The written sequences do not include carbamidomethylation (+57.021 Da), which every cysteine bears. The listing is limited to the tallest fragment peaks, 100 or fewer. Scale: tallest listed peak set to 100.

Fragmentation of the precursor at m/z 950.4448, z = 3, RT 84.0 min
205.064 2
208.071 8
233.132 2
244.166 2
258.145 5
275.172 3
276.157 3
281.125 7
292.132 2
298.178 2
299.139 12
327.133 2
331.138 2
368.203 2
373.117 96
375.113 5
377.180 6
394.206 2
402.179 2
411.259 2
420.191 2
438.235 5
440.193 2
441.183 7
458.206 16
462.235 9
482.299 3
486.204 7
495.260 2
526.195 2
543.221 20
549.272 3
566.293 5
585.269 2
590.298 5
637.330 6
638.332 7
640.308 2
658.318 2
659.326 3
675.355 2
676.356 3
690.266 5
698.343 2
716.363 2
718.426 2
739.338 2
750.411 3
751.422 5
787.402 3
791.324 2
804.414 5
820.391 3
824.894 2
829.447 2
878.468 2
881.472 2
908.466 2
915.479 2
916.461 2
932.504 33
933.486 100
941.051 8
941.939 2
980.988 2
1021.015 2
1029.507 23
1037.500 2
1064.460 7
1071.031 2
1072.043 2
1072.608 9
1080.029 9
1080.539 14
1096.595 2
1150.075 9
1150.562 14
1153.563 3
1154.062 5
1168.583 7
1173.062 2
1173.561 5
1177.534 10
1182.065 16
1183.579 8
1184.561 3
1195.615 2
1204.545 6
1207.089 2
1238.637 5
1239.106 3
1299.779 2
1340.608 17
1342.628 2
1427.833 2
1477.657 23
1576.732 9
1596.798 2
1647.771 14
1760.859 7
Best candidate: QNM(+15.99)IGMTPTVIAVHYLDETEQWEK (prob. 0.80); QNMIGM(+15.99)TPTVIAVHYLDETEQWEK (prob. 0.10)
Same sequence; the site is what is uncertain.
Source protein: Complement C3 (C3, P01024)
Position in protein: 1013-1036
Species: Homo sapiens
Fragment annotation, assuming the first:
258.145: y2-H2O
276.157: y2
298.178: int(PTV)
373.117: b3-NH3
402.179: y6-NH3²⁺
411.259: int(PTVI)
462.235: y3
482.299: int(PTVIA)
486.204: b4-NH3
543.221: b5-NH3
590.298: y4
739.338: y11²⁺
820.391: y6
980.988: y16²⁺
1021.015: y17-NH3²⁺
1029.507: y17²⁺
1064.460: y8
1071.031: y18-H2O²⁺
1080.029: y18²⁺
1080.539: y18²⁺ isotope
1177.534: y9
1340.608: y10
1477.657: y11
1576.732: y12
1647.771: y13
1760.859: y14

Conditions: organism=Homo sapiens. Experimental condition: material: depleted plasma; treatment: adalimumab; clinical group: axial spondyloarthritis, responder. Proteolysis was carried out with trypsin. Acquired on Q Exactive HF.